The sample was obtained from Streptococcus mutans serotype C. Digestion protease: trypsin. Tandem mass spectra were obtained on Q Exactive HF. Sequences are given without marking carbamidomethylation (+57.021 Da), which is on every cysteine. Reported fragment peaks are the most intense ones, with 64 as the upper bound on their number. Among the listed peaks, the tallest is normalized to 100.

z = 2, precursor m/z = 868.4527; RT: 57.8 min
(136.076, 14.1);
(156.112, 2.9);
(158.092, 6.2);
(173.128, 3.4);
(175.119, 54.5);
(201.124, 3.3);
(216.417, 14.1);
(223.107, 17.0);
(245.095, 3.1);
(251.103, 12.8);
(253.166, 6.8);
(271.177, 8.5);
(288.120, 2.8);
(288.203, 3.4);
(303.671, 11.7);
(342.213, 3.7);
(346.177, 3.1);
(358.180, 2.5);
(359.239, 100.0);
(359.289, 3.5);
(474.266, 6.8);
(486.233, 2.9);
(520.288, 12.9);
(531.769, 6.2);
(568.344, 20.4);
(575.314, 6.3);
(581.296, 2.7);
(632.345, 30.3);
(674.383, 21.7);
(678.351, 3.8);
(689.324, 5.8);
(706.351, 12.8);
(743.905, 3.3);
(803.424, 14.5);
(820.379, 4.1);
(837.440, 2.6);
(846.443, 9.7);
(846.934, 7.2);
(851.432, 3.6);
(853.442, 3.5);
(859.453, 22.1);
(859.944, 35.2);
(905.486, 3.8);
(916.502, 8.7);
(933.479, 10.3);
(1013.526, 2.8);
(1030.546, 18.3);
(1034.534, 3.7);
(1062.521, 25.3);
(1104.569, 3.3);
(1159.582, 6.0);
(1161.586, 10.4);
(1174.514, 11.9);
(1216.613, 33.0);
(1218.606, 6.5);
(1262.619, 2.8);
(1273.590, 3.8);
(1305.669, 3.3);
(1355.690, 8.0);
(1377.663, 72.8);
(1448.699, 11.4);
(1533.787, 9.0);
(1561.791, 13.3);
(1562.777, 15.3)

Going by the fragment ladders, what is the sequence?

The precursor sits at m/z 868.4527 with charge 2+, so the neutral mass is 1734.891 Da.

With water plus a proton (19.018) as the starting point, the y ladder from the C-terminus reads:
y1 175.119: +156.101 = R
y2 288.203: +113.084 = L/I
y3 359.239: +71.036 = A
y4 474.266: +115.027 = D
y5 575.314: +101.048 = T
y6 674.383: +99.069 = V
y7 803.424: +129.041 = E
y8 916.502: +113.078 = L/I
y9 1030.546: +114.044 = N
y10 1159.582: +129.036 = E
y11 1216.613: +57.031 = G
Last y ion to MH+: 519.29 = an unread stretch

b ladder, read from the N-terminal end, beginning with a proton (1.007):
b2 251.103: +250.096 = a gap, perhaps S + Y
b4 520.288: +269.185 = a gap, perhaps L/I + R
b ion 706.351: +186.063 = a gap, perhaps W, or A + D, or E + G
b ion 933.479: +227.128 = a gap, perhaps A + R, or L/I + N, or Q + V
b ion 1062.521: +129.042 = E
b ion 1161.586: +99.065 = V
b ion 1377.663: +216.077 = a gap, perhaps D + T, or E + S
b ion 1448.699: +71.036 = A
b ion 1561.791: +113.092 = L/I
Mass difference, last b ion to MH+ minus H2O: 156.10 = R

These steps get as far as [gap 250.096][gap 269.185]GENLEVTDALR, leaving the gaps open. L = Leu or Ile.

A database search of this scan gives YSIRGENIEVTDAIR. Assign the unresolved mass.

250.096 = YS (calculated 250.095)
269.185 = IR (calculated 269.185)
Peptide mass: 1734.890 Da (calculated).

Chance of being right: 0.99
Matched peaks: 136.076 imm Y, 158.092 y1-NH3, 173.128 internal-SI-CO, 175.119 y1, 201.124 internal-SI, 223.107 a2, 251.103 b2, 271.177 y2-NH3, 288.120 internal-TDA, 288.203 y2, 342.213 y3-NH3, 346.177 b3-H2O, 359.239 y3, 474.266 y4, 520.288 b4, 531.769 b9++, 575.314 y5, 581.296 b10++, 674.383 y6, 678.351 y12-NH3++, 706.351 b6, 803.424 y7, 859.453 precursor-H2O++, 859.944 precursor-NH3++, 905.486 a8, 916.502 y8, 933.479 b8, 1013.526 y9-NH3, 1030.546 y9, 1062.521 b9, 1159.582 y10, 1161.586 b10, 1216.613 y11, 1355.690 y12-NH3, 1377.663 b12, 1448.699 b13, 1533.787 a14, 1561.791 b14